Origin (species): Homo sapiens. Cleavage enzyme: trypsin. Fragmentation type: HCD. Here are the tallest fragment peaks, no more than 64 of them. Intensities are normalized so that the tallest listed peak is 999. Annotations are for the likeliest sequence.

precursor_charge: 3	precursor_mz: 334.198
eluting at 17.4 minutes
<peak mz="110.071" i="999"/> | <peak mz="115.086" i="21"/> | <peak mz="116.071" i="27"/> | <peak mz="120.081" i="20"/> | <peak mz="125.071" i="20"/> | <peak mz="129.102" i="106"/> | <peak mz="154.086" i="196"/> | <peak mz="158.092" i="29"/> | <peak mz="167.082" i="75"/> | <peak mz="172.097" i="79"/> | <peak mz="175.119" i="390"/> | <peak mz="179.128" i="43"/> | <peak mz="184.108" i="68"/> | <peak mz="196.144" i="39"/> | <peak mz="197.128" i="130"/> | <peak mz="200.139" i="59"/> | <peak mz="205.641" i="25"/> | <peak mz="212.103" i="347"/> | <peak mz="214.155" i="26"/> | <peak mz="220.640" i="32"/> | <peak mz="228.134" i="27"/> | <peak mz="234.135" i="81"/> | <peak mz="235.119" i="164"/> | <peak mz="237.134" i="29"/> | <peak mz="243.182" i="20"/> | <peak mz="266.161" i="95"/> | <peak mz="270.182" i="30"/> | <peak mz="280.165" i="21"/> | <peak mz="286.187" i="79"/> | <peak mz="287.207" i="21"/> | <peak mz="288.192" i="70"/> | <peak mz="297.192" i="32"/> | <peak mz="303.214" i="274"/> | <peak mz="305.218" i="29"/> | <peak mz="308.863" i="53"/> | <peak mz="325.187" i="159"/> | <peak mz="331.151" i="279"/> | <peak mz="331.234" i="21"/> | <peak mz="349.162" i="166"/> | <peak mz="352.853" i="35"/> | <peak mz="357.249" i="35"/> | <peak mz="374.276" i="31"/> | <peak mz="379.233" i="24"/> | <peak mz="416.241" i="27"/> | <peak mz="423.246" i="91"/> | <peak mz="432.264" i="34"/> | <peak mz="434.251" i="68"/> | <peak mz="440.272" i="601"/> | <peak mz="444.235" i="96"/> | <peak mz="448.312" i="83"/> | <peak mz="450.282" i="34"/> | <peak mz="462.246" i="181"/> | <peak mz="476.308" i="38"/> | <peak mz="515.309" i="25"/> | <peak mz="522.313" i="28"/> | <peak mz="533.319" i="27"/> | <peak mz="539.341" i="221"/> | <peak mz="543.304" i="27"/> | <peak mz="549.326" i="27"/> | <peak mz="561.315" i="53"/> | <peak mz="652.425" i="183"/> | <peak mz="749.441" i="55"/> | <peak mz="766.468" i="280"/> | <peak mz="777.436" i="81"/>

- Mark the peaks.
  175.119 -> y1; 303.214 -> y2; 440.272 -> y3; 220.640 -> y3++; 539.341 -> y4; 652.425 -> y5; 766.468 -> y6; 432.264 -> y7++; 235.119 -> b2; 349.162 -> b3; 462.246 -> b4; 561.315 -> b5; 158.092 -> y1-NH3; 286.187 -> y2-NH3; 423.246 -> y3-NH3; 522.313 -> y4-NH3; 749.441 -> y6-NH3; 331.151 -> b3-H2O; 444.235 -> b4-H2O; 543.304 -> b5-H2O; 434.251 -> a4; 533.319 -> a5; 184.108 -> int. PN-CO; 200.139 -> int. NL-CO; 212.103 -> int. PN; 228.134 -> int. NL; 237.134 -> int. VH; 266.161 -> int. HK; 325.187 -> int. PNL; 110.071 -> immonium H

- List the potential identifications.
  HPNLVHKR
Match confidence: 0.99

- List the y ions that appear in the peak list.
  y1, y2, y3, y4, y5, y6 and y7.

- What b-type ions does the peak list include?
  b2, b3, b4 and b5.

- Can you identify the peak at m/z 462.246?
  m/z 462.246 is assigned as b4, that is, the first 4 residues (HPNL), charge 1+.